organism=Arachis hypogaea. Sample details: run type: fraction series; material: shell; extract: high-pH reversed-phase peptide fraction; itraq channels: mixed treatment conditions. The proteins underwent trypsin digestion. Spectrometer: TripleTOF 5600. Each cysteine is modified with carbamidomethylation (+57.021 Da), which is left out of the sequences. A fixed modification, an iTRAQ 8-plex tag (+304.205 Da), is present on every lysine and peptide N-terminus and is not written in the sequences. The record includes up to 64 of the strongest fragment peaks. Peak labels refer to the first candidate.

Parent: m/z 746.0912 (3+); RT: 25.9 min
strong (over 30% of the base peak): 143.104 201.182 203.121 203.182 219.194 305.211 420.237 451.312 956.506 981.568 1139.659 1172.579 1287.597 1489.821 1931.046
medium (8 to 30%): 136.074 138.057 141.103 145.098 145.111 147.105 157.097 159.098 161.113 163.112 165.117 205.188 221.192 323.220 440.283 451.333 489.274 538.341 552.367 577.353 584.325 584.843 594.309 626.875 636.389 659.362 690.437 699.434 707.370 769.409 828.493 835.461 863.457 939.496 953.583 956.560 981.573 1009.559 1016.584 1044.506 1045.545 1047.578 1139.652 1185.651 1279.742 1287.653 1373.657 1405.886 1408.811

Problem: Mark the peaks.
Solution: [(451.31, "y1 +K"), (552.37, "y2 +T"), (699.43, "y3 +F"), (828.49, "y4 +E"), (420.24, "b1 +D"), (981.57, "b3 +KE"), (584.33, "b4^2 +W"), (1408.81, "b6 +IQ"), (939.50, "y5-NH3"), (953.58, "a3"), (305.21, "tag ion")]

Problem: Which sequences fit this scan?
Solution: DKEWIQEFTK
Probability: 99%